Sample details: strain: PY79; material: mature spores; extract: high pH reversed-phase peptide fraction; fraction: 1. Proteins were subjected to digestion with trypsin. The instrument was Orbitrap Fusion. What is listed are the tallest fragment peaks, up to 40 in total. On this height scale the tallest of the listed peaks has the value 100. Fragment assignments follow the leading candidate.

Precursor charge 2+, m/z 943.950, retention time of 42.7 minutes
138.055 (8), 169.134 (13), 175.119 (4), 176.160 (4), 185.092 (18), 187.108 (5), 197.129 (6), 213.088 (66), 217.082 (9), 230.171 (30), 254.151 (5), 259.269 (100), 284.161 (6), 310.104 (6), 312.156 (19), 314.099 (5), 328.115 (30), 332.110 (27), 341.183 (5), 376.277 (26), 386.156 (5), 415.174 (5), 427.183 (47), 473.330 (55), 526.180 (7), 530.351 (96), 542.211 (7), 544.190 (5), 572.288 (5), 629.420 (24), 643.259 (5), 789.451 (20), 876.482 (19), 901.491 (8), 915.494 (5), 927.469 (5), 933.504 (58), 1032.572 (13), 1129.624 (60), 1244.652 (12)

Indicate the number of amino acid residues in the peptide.
16 residues.

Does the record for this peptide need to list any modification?
Yes: carbamidomethylation on C12 and a TMT 6/10/11-plex tag on K16.

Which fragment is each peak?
[(376.277, "y1"), (473.330, "y2"), (530.351, "y3"), (629.420, "y4"), (789.451, "y5"), (876.482, "y6"), (933.504, "y7"), (1032.572, "y8"), (1129.624, "y9"), (1244.652, "y10"), (217.082, "b2"), (332.110, "b3"), (544.190, "b5"), (643.259, "b6"), (915.494, "y7-H2O"), (314.099, "b3-H2O"), (526.180, "b5-H2O"), (169.134, "int(PV-CO)"), (185.092, "int(DP-CO)"), (197.129, "int(PV)"), (213.088, "int(DP)"), (254.151, "int(PVG)"), (312.156, "int(PDV)"), (328.115, "int(DDP)"), (341.183, "int(PVGS)"), (427.183, "int(DPDV)"), (230.171, "tag ion")]

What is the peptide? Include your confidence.
1. TDDPDVDPVGSC[Carbamidomethyl]VGPK[TMT6plex] [confident]

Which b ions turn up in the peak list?
b2, b3, b5 and b6.

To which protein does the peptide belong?
Transcription termination/antitermination protein NusA (nusA, P32727), residues 239 to 254.